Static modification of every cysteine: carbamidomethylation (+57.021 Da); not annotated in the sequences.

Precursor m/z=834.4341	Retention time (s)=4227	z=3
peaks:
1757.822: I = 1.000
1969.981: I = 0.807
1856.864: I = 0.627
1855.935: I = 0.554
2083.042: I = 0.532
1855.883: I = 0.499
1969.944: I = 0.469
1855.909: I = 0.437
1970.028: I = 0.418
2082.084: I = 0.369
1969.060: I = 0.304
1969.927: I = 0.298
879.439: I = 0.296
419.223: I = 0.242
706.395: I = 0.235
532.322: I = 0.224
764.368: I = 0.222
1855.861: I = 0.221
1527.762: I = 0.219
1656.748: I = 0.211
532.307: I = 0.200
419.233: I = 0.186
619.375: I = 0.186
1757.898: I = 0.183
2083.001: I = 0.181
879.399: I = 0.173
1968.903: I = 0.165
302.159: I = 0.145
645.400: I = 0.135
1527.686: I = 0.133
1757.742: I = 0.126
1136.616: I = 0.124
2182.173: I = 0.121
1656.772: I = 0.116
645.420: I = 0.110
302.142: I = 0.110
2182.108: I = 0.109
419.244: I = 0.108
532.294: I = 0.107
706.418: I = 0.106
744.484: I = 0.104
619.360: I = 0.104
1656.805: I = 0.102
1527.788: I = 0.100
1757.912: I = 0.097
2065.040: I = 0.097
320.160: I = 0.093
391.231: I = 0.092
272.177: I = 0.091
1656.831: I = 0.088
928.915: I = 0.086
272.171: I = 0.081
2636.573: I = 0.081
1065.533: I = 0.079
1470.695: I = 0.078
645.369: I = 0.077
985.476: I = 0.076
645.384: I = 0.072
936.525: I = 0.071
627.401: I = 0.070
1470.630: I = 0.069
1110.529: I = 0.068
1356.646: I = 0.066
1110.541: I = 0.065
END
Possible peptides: {"ATFVILVTEGNGYAEMVSPHLPR": "99%"}
PTMs: none
Molecular formula: C113H177N29O33S
Error: +0.8 ppm
Backbone bonds with an ion: 14 of 22
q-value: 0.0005
Order not shown by the fragments: A1-F3, G12-A14, M16-V17, P19-L21, P22-R23
Identified fragments: y2 = 272.171; y5 = 619.360; y6 = 706.395; y8 = 936.525; y9 = 1065.533; y12 = 1356.646; y13 = 1470.695; y14 = 1527.762; y14²⁺ = 764.368; y15 = 1656.772; y16 = 1757.822; y16²⁺ = 879.399; y17 = 1856.864; y18 = 1969.981; y18²⁺ = 985.476; y19 = 2083.042; y20 = 2182.108; b3 = 320.160; b4 = 419.233; b5 = 532.307; b6 = 645.400; y19-H2O = 2065.040; a4 = 391.231

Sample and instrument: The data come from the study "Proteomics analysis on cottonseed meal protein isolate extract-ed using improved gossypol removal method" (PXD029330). Organism of origin: Gossypium hirsutum. Conditions of this sample: material: cottonseed meal protein isolate; treatment: gossypol removal (phosphoric acid in ethanol). Proteins were digested with trypsin. Source instrument: TripleTOF 6600.